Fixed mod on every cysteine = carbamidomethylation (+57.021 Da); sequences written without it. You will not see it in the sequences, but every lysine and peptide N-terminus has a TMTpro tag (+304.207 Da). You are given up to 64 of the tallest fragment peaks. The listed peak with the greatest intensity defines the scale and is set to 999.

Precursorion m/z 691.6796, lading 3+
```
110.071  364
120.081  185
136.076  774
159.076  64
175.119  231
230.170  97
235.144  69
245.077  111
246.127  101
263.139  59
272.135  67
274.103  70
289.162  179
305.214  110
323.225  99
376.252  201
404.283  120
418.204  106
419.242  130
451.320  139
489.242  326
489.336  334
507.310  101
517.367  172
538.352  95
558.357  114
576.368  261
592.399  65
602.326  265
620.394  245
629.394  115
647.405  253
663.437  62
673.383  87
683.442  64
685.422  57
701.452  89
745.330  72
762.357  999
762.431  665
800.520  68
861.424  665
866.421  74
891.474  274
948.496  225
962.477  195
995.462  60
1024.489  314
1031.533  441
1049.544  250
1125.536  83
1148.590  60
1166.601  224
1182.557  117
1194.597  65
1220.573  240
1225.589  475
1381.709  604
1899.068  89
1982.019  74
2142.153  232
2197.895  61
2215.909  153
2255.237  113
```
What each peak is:
| m/z | ion |
|---|---|
| 136.076 | imm(Y) |
| 159.076 | int. SA |
| 175.119 | y1 |
| 235.144 | int. YV-CO |
| 245.077 | int. DE |
| 263.139 | int. YV |
| 272.135 | y2-NH3 |
| 274.103 | int. SAD |
| 289.162 | y2 |
| 305.214 | tag ion |
| 376.252 | b1 |
| 418.204 | y3 |
| 489.242 | y4 |
| 489.336 | b2 |
| 558.357 | b3-H2O |
| 576.368 | b3 |
| 602.326 | y5 |
| 629.394 | b4-H2O |
| 647.405 | b4 |
| 745.330 | y6-NH3 |
| 762.357 | y6 |
| 762.431 | b5 |
| 861.424 | y7 |
| 891.474 | b6 |
| 948.496 | b7 |
| 1024.489 | y8 |
| 1031.533 | b8-H2O |
| 1049.544 | b8 |
| 1125.536 | y9 |
| 1182.557 | y10 |
| 1194.597 | b9-H2O |
Likeliest peptide: AISADEGTYVCIAENR
Posterior probability: 99%
Also possible: none
Monoisotopic mass: 2072.0169 Da
Precursor mass error: +0.0 ppm
Matched intensity: 61%
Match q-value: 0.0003
Observed mass: 2072.017 Da
Order taken from the database: none

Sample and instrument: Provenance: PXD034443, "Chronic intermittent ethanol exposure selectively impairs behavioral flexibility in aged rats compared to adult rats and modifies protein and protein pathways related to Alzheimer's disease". Sample origin: Rattus norvegicus. Experimental condition: material: hippocampus; time: young adult (8 weeks old at start); tmt mix: ethanol gavage and water gavage rats; fraction: 15. The protease used was trypsin. The peptides were measured on Q Exactive HF.